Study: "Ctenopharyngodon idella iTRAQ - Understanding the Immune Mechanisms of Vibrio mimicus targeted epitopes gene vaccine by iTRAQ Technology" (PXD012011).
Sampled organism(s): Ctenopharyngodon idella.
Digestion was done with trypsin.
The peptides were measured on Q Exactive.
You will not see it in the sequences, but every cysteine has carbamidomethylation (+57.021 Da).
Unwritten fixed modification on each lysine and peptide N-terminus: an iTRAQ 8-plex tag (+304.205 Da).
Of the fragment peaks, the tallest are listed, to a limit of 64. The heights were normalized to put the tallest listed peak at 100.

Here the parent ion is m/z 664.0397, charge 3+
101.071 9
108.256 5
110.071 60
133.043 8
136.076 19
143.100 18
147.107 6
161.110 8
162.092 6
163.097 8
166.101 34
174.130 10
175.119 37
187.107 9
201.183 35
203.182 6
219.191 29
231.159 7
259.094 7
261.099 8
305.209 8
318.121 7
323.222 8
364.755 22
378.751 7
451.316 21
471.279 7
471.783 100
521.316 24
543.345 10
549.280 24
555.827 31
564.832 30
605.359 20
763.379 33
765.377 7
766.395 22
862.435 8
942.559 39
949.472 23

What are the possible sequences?
RVPVADVSVVDLTCR [very high]

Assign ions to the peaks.
b6 2+: 471.78
b6: 942.56
y1: 175.12
y6: 763.38
b8-H2O 2+: 555.83
b8 2+: 564.83
y4: 549.28
b7 2+: 521.32
y8: 949.47
b9-H2O 2+: 605.36
b2-NH3: 543.35
internal VS: 187.11
immonium C(cam): 133.04
y7: 862.44
cleaved tag: 305.21
b4 2+: 378.75
y2-NH3: 318.12
b1 2+: 231.16

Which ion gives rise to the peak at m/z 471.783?
m/z 471.783 represents b6 2+, namely the first 6 residues (RVPVAD), charge 2+.

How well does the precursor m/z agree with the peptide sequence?
The theoretical value, m/z 664.0401, yields a relative error of -0.6 ppm.